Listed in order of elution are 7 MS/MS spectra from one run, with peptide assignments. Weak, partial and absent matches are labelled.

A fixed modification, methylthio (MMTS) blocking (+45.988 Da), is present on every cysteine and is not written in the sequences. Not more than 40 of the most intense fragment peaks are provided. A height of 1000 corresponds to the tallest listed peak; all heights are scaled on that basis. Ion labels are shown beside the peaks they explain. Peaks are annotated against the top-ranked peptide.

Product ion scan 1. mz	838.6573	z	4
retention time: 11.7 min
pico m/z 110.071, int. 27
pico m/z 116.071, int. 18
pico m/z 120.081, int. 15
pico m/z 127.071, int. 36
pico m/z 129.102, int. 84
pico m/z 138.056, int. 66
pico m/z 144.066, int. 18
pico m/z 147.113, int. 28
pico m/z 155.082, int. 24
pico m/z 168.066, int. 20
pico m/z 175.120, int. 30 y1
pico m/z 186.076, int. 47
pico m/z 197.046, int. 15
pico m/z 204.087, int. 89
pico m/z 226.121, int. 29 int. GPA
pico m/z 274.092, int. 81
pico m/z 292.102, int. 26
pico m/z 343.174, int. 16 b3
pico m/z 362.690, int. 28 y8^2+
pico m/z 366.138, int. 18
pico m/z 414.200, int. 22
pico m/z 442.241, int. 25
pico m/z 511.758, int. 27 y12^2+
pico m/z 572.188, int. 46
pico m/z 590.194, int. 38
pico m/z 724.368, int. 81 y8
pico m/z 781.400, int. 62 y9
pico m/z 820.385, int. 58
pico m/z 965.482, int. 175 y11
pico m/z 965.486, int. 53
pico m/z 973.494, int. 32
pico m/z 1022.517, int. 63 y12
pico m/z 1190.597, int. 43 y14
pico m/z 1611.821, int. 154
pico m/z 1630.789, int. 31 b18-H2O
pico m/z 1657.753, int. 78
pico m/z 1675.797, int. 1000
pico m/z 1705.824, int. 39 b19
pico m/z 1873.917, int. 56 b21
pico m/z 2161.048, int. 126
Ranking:
1. GERGPGGSKGDIGPQGPTGPAGSSGPAGPSGPGGSPGPR: 40%
2. GERGPGGSKGDIGPQGPTGPAGSSGPAGPSGPGGAP(ox)GPR: 15%
Precursor neutral mass: 3350.600 Da

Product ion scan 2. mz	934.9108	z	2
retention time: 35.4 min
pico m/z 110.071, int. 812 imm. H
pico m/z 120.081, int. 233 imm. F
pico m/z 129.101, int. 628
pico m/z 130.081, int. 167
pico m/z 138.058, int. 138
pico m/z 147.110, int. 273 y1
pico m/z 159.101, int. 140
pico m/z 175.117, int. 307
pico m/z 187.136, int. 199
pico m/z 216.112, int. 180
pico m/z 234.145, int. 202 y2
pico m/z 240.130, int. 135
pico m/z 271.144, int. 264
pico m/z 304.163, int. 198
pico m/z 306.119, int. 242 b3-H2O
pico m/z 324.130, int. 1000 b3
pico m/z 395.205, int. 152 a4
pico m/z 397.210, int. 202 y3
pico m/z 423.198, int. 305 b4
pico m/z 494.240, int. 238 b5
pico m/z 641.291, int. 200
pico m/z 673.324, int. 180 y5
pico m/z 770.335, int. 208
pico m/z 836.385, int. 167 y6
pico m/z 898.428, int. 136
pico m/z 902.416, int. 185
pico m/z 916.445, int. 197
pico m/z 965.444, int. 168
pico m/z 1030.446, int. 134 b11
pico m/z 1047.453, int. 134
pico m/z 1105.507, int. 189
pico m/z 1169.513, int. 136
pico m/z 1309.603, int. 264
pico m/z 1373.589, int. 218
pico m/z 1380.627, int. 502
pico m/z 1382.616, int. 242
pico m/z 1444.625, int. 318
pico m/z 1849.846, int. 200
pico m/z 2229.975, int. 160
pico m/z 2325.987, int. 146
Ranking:
1. EGHVAGFGM(ox)GAYFEYSK isolated at M+3: 99%
Modified residues: oxidation on M9
Bonds covered: 8 of 16
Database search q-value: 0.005
Precursor neutral mass: 1867.807 Da (M+3 peak)

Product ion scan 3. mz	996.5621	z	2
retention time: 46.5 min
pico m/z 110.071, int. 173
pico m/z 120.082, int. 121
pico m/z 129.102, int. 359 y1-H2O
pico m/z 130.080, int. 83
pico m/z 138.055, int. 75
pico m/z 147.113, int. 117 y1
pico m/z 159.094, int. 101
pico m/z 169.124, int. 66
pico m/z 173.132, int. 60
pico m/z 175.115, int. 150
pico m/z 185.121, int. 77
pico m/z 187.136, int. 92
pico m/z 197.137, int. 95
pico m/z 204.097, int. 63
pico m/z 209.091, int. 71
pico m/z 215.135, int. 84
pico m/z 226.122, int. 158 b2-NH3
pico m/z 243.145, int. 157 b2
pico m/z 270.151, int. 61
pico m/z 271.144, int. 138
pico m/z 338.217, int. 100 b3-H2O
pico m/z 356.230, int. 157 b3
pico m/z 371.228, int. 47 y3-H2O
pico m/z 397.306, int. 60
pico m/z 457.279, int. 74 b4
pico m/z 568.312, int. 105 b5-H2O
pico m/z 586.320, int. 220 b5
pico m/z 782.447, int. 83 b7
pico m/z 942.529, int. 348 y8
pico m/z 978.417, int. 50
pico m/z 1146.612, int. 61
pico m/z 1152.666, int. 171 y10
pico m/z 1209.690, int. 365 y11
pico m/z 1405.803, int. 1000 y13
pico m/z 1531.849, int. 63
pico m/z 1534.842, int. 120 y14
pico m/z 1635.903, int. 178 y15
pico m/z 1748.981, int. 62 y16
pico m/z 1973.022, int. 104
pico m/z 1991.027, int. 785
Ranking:
1. NKLTEPVGPLPNTLQELK isolated at M+1: 90%
Modified residues: none
Bonds covered: 8 of 17
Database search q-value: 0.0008
Precursor neutral mass: 1991.110 Da (M+1 peak)

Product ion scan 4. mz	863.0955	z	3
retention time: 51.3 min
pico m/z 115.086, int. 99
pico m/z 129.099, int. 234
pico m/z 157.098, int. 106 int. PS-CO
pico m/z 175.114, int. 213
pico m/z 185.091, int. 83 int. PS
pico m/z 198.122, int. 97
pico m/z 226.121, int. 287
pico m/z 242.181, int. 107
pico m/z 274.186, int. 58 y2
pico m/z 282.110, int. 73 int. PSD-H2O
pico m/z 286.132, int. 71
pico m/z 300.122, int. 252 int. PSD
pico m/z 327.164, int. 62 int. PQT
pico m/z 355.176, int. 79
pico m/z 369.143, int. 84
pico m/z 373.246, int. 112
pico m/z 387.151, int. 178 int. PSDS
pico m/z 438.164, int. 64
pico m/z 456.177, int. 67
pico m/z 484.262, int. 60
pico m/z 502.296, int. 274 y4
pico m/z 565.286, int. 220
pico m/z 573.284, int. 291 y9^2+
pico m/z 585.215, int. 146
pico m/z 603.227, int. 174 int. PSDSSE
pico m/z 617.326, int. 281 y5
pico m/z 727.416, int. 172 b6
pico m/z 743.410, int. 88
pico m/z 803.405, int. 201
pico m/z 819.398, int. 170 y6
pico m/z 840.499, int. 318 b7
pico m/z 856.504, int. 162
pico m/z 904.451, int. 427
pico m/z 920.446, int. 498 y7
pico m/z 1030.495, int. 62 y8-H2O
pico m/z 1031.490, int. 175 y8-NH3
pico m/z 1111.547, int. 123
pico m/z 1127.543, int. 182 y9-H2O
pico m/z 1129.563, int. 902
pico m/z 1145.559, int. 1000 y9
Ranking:
1. LKEWVAIPSDSSEPQTW(ox)DEVVR: 35%
Precursor neutral mass: 2586.265 Da

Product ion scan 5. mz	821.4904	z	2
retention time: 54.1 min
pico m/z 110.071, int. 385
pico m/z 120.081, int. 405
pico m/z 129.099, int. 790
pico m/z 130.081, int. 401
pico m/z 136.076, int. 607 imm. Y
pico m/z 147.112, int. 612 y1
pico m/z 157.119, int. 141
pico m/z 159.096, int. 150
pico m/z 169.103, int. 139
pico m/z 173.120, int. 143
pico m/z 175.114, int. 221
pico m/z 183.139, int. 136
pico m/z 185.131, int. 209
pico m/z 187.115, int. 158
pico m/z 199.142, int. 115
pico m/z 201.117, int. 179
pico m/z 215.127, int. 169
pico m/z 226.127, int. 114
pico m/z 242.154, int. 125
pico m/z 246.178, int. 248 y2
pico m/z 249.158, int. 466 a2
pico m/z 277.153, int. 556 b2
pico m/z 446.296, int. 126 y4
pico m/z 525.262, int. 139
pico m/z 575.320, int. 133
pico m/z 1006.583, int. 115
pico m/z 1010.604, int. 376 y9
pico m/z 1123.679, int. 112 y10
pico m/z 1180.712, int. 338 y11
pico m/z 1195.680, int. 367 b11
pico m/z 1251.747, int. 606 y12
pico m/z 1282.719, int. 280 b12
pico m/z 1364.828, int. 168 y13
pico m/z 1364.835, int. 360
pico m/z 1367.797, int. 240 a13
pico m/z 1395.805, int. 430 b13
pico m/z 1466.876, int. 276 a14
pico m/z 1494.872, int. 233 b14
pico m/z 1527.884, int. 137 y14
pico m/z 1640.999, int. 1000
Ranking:
1. LYIAGLPRPVDSLVK isolated at M+1: 99%
Modified residues: none
Bonds covered: 10 of 14
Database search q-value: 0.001
Precursor neutral mass: 1640.966 Da (M+1 peak)

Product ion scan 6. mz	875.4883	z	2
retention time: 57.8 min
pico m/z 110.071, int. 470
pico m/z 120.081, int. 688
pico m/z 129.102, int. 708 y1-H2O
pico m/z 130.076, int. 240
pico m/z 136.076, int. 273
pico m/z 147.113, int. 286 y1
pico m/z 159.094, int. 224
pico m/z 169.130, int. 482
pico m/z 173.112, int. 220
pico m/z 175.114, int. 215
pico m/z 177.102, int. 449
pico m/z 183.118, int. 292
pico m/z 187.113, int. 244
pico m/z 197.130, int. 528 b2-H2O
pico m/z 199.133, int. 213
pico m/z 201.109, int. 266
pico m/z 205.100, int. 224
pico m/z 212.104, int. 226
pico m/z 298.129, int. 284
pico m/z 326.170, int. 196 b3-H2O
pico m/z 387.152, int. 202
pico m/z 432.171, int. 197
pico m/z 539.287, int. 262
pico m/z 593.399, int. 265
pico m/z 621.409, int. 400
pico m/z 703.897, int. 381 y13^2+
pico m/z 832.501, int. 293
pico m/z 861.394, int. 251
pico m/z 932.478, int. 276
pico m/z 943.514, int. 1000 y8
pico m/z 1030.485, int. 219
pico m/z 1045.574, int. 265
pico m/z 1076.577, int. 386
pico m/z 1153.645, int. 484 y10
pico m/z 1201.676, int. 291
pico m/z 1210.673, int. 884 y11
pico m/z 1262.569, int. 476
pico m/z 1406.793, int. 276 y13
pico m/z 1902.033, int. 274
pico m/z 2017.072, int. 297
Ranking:
1. LTEPVGPLPN(deam)TLQELK: 55%
2. LTEPVGPLPNTLQ(deam)ELK: 30%
Precursor neutral mass: 1748.962 Da

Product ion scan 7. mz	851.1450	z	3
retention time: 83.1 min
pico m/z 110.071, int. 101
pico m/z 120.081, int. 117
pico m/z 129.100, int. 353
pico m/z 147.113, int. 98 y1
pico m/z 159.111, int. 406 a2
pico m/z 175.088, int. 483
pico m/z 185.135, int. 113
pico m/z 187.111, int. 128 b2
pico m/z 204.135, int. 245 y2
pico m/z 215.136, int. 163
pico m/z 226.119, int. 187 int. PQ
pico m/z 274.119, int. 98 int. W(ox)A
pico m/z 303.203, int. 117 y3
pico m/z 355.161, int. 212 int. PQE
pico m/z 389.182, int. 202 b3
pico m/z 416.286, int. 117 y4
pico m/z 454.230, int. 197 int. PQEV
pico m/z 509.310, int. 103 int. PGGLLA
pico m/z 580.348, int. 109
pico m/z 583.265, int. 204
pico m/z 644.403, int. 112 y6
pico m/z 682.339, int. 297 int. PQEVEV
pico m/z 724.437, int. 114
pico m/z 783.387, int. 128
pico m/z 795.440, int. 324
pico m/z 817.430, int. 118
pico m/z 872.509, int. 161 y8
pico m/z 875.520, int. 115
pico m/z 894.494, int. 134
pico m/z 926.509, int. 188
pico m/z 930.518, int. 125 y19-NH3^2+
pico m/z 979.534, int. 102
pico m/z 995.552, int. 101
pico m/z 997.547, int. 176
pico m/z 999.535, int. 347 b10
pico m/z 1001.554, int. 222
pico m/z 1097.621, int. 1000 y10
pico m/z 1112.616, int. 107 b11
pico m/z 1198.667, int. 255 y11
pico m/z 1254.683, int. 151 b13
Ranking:
1. SVW(ox)ASKPGGLLAAVTPQEVEVLVGK: 65%
2. SVWASKP(ox)GGLLAAVTPQEVEVLVGK: 5%
Precursor neutral mass: 2550.413 Da

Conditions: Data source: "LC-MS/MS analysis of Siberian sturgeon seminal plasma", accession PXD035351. This sample is of Acipenser baerii origin. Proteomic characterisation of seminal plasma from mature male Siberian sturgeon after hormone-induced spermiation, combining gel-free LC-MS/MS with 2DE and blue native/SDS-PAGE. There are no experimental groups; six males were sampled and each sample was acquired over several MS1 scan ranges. Experimental condition: material: seminal plasma; treatment: LH-RH injection. For digestion, trypsin was used. What were the spectra measured on? Orbitrap Exploris 480.